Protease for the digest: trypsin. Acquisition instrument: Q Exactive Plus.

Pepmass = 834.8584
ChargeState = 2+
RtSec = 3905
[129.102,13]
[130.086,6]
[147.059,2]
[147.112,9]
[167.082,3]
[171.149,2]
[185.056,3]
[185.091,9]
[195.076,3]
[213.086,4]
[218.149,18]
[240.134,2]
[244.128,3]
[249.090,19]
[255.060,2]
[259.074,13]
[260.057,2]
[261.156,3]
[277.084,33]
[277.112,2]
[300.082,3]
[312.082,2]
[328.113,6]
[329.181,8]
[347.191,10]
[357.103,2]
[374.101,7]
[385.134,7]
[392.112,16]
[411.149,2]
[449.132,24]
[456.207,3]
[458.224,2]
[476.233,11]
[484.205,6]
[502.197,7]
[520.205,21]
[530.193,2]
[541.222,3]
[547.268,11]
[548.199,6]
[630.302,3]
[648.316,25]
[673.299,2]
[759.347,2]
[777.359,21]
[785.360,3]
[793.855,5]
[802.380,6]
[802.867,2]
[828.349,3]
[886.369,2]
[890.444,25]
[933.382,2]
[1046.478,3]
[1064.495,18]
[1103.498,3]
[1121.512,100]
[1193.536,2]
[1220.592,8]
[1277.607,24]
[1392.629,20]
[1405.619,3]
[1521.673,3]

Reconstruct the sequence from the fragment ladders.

The precursor ion at m/z 834.8584 carries charge 2+, so its neutral mass is 1667.702 Da.

Series: y; read from: C-terminus; start: water plus a proton (19.018):
y1 147.112: +128.094 = K
y2 218.149: +71.037 = A
y3 347.191: +129.042 = E
y4 476.233: +129.042 = E
y5 547.268: +71.035 = A
y6 648.316: +101.048 = T
y7 777.359: +129.043 = E
y8 890.444: +113.085 = L/I
y? 1064.495: +174.051 = maybe S + S
y? 1121.512: +57.017 = G
y? 1220.592: +99.080 = V
y? 1277.607: +57.015 = G
y? 1392.629: +115.022 = D
y? 1521.673: +129.044 = E
How far from the last y ion to MH+? 147.04 = M(+15.99)

b ladder, read from the N-terminal end, beginning with a proton (1.007):
b2 277.084: +276.077 = a gap that could be E + M(+15.99)
b3 392.112: +115.028 = D
b4 449.132: +57.020 = G
b5 548.199: +99.067 = V

Combined: M(ox)EDGVG{174.051}LETAEEAK. These steps give only the mass of each gap. Leu and Ile weigh the same, so both are written L.

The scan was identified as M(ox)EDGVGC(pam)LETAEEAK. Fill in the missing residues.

The gap of 174.051 is C(pam), calculated 174.046.
Its calculated mass is 1667.702 Da, and the precursor gives 1667.702.

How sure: probable
Assignments: 129.10 y1-H2O | 130.09 y1-NH3 | 147.11 y1 | 213.09 b2-CH4SO | 218.15 y2 | 249.09 a2 | 259.07 b2-H2O | 277.08 b2 | 328.11 b3-CH4SO | 329.18 y3-H2O | 347.19 y3 | 374.10 b3-H2O | 385.13 b4-CH4SO | 392.11 b3 | 449.13 b4 | 458.22 y4-H2O | 476.23 y4 | 484.21 b5-CH4SO | 520.21 a5 | 530.19 b5-H2O | 541.22 b6-CH4SO | 547.27 y5 | 548.20 b5 | 630.30 y6-H2O | 648.32 y6 | 759.35 y7-H2O | 777.36 y7 | 828.35 b8-CH4SO | 890.44 y8 | 1046.48 y9-H2O | 1064.50 y9 | 1103.50 y10-H2O | 1121.51 y10 | 1220.59 y11 | 1277.61 y12 | 1392.63 y13 | 1521.67 y14